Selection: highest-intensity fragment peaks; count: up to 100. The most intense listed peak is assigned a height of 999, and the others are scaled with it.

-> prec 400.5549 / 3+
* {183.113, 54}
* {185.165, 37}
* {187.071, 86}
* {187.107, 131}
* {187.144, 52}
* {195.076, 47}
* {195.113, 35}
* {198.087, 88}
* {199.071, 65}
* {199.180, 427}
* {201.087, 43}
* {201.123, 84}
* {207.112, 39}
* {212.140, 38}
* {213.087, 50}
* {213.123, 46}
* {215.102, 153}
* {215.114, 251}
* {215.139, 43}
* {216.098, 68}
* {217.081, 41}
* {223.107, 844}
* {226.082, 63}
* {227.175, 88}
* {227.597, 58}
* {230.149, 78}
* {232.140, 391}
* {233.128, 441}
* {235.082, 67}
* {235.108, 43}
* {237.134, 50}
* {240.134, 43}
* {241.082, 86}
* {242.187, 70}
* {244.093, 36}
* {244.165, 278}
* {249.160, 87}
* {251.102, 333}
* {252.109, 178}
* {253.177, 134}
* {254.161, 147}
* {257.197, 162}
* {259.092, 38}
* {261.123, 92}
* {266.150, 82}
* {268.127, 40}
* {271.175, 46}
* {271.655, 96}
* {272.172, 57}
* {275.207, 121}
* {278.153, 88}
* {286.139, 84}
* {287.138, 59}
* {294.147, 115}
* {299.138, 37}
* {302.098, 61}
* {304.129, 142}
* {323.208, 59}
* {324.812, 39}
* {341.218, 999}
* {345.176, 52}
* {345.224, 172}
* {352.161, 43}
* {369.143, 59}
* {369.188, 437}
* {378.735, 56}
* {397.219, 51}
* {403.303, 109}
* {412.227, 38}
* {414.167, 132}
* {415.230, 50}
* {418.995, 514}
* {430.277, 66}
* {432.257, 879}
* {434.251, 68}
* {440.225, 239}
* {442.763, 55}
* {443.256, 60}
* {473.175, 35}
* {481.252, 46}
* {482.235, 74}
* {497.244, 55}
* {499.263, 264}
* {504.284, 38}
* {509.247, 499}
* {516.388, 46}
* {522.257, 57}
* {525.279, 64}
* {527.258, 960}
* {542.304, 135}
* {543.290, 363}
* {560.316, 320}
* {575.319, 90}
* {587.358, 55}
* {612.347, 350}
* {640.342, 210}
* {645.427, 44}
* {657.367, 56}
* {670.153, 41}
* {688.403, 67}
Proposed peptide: RPDASLQSIGR, probability 99%
Elemental formula: C49H86N18O17 | Theoretical neutral mass: 1198.6418 Da | Mass error: +0.9 ppm | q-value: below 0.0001 | Protein match: N-acetylmuramoyl-L-alanine amidase (amiB, Q8KGB4) | Location: 134-144 | Organism: Chlorobaculum tepidum | Residues whose order the peaks leave open: R1-P2, G10-R11
Peaks accounted for:
  215.114 y(2)-NH3
  232.140 y(2)
  237.134 b(2)-NH3
  254.161 b(2)
  271.655 y(5)-H2O(2+)
  345.224 y(3)
  352.161 b(3)-NH3
  369.188 b(3)
  412.227 a(4)
  415.230 y(4)-NH3
  432.257 y(4)
  440.225 b(4)
  499.263 a(5)
  509.247 b(5)-H2O
  527.258 b(5)
  542.304 y(5)-H2O
  543.290 y(5)-NH3
  560.316 y(5)
  612.347 a(6)
  640.342 b(6)
Looks chimeric with: IIAYPPK/2 at m/z 401.25, with b(2) 227.175, y(2) 244.165, y(3) 341.218, y(4) 504.284, y(5) 575.319, y(6) 688.403

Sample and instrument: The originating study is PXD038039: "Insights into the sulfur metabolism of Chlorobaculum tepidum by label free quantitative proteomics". The sample was taken from Chlorobaculum tepidum TLS. Experimental condition: material: whole cell lysate; time: 20 hours post incubation. Cleavage enzyme: trypsin. Peptide fragmentation: HCD.